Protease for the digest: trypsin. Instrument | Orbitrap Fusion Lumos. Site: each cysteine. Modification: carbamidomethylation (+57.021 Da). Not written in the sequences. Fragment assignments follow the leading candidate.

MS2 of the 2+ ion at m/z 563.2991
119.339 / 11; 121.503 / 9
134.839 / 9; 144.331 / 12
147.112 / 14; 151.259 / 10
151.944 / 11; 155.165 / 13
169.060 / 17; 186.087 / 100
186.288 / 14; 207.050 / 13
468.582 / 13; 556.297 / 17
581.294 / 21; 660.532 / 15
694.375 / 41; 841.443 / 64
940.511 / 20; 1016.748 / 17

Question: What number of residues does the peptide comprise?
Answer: Peptide length = 10 residues.

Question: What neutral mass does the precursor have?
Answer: 1124.584 Da; that is (m/z − 1.00728) times 2.

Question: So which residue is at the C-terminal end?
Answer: K, that is, lysine.

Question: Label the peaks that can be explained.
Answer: y1 +K 147.112, y5 581.294, y6 +L 694.375, y7 +F 841.443, y8 +V 940.511, b2 +AN 186.087, b2-17 169.060

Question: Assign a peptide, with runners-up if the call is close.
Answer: ANVFLTDAFK
Assignment confidence: 0.99

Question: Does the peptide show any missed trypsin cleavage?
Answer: None.

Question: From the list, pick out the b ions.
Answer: b2.

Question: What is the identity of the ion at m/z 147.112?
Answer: The peak at m/z 147.112 is y1: the last residue (K), charge 1+.